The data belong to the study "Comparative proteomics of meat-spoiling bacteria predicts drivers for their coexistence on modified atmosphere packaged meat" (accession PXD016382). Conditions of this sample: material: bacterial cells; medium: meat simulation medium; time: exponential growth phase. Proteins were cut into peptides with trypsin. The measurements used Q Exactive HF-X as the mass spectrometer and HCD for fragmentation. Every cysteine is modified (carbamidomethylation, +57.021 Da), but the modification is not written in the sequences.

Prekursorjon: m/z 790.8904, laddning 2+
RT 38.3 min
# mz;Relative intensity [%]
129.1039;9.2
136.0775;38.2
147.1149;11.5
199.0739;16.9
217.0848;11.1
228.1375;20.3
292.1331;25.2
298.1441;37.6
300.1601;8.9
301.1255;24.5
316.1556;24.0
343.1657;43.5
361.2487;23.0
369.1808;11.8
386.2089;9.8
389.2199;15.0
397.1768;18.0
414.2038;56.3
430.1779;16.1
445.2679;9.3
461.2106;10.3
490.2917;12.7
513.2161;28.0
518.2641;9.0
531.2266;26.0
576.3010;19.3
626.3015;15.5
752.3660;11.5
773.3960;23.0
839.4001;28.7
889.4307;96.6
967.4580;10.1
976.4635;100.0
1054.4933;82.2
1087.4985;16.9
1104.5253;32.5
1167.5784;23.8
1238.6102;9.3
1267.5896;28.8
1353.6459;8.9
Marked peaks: 147.1149 (y1 +K) | 389.2199 (y3 +NQ) | 518.2641 (y4 +E) | 752.3660 (y6 +SF) | 839.4001 (y7 +S) | 967.4580 (y8 +Q) | 1054.4933 (y9 +S) | 1167.5784 (y10 +I) | 1238.6102 (y11 +A) | 1353.6459 (y12 +D) | 228.1375 (b2 +LN) | 343.1657 (b3 +D) | 414.2038 (b4 +A) | 129.1039 (y1-H2O) | 397.1768 (b4-NH3) | 386.2089 (a4) | 300.1601 (int DAI)
Assignment: LNDAISQSSFENQK
Probability: 99%
Modifications: none; Molecular formula: C66H105N19O26; Theoretical neutral mass: 1579.7478 Da; Protein: Nuclease SbcCD subunit C (RAK27_05725, A0AAW9JS82); Protein positions: 754-767; Taxon: Carnobacterium maltaromaticum; Residues whose order the peaks leave open: L1-N2, S9-F10, N12-Q13
Probably mixed in: ESVYQSPTDMGVNR/2 at m/z 791.87, with 217.0848 (b2) | 316.1556 (b3) | 576.3010 (y5) | 889.4307 (y8) | 976.4635 (y9) | 1104.5253 (y10) | 1267.5896 (y11)